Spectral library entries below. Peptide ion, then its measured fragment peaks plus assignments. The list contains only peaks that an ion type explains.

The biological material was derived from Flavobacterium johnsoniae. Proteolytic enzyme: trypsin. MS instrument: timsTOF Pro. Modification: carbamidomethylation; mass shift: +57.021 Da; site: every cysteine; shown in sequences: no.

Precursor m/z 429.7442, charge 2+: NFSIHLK
262.114	6	b2
290.181	5	y5-H2O²⁺
320.170	16	int. SIH-H2O
331.146	9	b3-H2O
338.181	47	int. SIH
364.237	9	int. IHL
372.725	10	y6²⁺
397.255	50	y3
485.250	17	int. FSIH
510.341	25	y4
597.374	100	y5
726.438	6	y6-H2O
744.437	26	y6
P(correct): 95%

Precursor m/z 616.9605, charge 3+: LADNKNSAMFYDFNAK
332.195	20	y3
407.711	16	b8²⁺
537.759	8	b10-H2O²⁺
594.289	100	y5
656.337	17	b6
685.802	8	b12²⁺
757.350	79	y6
775.366	8	y13²⁺
796.404	23	b8-H2O
797.379	30	b8-NH3
814.413	64	b8
868.396	42	y15²⁺
904.421	73	y7
945.451	29	b9
1035.461	59	y8
1664.764	49	y14
P(correct): 99%

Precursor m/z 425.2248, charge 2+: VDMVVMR
289.134	6	y2-NH3
306.157	3	y2
328.128	2	b3-H2O
346.143	7	b3
405.230	23	y3
504.296	28	y4
635.339	80	y5
732.346	6	y6-H2O
750.364	100	y6
P(correct): 90%